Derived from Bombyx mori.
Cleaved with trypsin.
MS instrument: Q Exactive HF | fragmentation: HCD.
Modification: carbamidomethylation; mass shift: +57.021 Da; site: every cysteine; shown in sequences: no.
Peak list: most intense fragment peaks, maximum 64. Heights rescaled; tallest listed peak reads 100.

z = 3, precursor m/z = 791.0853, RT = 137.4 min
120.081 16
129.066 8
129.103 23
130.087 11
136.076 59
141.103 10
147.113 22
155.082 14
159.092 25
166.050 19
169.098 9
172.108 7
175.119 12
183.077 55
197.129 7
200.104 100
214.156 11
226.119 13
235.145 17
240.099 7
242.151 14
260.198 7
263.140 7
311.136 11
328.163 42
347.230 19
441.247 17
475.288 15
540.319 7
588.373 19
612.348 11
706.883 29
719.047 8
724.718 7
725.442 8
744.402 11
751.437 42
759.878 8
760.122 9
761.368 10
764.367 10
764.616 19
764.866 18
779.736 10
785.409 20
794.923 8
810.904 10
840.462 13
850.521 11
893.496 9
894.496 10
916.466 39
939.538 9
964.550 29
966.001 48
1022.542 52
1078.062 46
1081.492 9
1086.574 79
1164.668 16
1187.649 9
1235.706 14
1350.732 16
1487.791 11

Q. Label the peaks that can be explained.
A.
- y1-H2O, 129.103
- y1-NH3, 130.087
- Imm-Y, 136.076
- y1, 147.113
- a2, 172.108
- b2-NH3, 183.077
- b2, 200.104
- internal QL-CO, 214.156
- internal VY-CO, 235.145
- internal QL, 242.151
- y2, 260.198
- internal VY, 263.140
- b3-NH3, 311.136
- b3, 328.163
- y3, 347.230
- b4, 441.247
- y4, 475.288
- b5, 540.319
- y5, 588.373
- y19+++, 724.718
- y13++, 744.402
- y6, 751.437
- b14++, 761.368
- prec-NH3+++, 785.409
- y14++, 794.923
- b15++, 810.904
- y16++, 916.466
- y8, 964.550
- y17++, 966.001
- y18++, 1022.542
- y19-NH3++, 1078.062
- y19++, 1086.574
- y10, 1164.668
- y11, 1235.706
- y12, 1350.732
- y13, 1487.791

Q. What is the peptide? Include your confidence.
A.
- AQQLVDQTHDASLNVYLQSIK (near certain)